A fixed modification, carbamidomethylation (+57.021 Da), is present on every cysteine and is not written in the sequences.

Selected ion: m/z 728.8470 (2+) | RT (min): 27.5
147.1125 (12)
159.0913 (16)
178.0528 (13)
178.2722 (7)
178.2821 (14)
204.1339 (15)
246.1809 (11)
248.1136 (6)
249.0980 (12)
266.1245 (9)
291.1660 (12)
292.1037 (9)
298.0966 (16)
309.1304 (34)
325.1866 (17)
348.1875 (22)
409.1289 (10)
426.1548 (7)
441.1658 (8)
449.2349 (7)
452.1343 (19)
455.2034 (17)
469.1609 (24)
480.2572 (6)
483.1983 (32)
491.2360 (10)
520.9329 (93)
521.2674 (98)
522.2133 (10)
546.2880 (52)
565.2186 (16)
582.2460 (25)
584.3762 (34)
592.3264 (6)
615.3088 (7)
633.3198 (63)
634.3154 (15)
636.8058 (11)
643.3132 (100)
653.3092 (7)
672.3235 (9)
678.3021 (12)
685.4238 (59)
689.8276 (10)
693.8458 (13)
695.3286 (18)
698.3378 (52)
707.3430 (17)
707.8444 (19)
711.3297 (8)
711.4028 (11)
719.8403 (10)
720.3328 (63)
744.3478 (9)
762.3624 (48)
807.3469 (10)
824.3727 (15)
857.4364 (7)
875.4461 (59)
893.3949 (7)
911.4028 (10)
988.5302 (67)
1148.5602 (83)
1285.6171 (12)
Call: [+43.0058]-QHCLLESPTGSGK
Match confidence: possible
Precursor neutral mass: 1455.679 Da
Explained peaks: {"y1": 147.11, "y2": 204.13, "y3": 291.17, "b2-NH3": 292.10, "internal HC": 298.10, "b2": 309.13, "y4": 348.19, "a3": 441.17, "y5": 449.23, "b3-NH3": 452.13, "b3": 469.16, "y6": 546.29, "b4-NH3": 565.22, "b4": 582.25, "y7-H2O": 615.31, "y7": 633.32, "y12(2+)": 643.31, "b5-NH3": 678.30, "b5": 695.33, "precursor-H2O(2+)": 719.84, "precursor-NH3(2+)": 720.33, "y8-H2O": 744.35, "y8": 762.36, "b6-NH3": 807.35, "b6": 824.37, "y9-H2O": 857.44, "y9": 875.45, "b7-H2O": 893.39, "b7": 911.40, "y10": 988.53, "y11": 1148.56, "y12": 1285.62}

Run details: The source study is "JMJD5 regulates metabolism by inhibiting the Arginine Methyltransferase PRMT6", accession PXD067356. Species listed for the study: Homo sapiens and Mus musculus. Conditions of this sample: genotype: JMJD5 wild type. Peptides were generated by digestion with trypsin. Mass spectrometer Orbitrap Fusion Lumos, fragmentation HCD.